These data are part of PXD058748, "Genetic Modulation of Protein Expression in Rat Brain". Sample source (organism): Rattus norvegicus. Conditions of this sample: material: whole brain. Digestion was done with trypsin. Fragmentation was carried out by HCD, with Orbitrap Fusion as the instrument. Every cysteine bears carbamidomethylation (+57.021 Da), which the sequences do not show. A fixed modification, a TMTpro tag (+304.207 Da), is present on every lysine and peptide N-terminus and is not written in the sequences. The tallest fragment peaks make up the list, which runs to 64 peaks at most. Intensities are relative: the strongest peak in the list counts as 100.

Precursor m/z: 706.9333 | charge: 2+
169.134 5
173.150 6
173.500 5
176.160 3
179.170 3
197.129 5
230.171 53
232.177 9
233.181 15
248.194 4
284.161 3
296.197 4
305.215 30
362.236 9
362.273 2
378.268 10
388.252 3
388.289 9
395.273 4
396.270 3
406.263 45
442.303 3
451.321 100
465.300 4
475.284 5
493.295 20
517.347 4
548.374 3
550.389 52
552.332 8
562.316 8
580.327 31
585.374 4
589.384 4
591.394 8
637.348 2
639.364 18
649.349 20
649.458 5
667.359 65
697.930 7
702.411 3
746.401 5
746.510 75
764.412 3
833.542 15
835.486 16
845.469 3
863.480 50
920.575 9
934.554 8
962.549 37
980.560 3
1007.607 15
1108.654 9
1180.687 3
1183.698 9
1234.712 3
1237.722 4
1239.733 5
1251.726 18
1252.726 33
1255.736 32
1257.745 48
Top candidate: TSSSPVVK [almost certain, 99%]
PTMs: only the fixed ones
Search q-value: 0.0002
Measured neutral mass: 1411.852 Da
Order taken from the database: none
Peak identities: int PV-CO = 169.134, int PV = 197.129, int SPV = 284.161, int PVV = 296.197, whole tag = 305.215, a1 = 378.268, b1 = 406.263, y1 = 451.321, a2 = 465.300, b2-H2O = 475.284, b2 = 493.295, y2 = 550.389, a3 = 552.332, b3-H2O = 562.316, b3 = 580.327, a4 = 639.364, b4-H2O = 649.349, y3 = 649.458, b4 = 667.359, precursor-H2O²⁺ = 697.930, b5-H2O = 746.401, y4 = 746.510, b5 = 764.412, y5 = 833.542, a6 = 835.486, b6-H2O = 845.469, b6 = 863.480, y6 = 920.575, a7 = 934.554, b7 = 962.549, y7 = 1007.607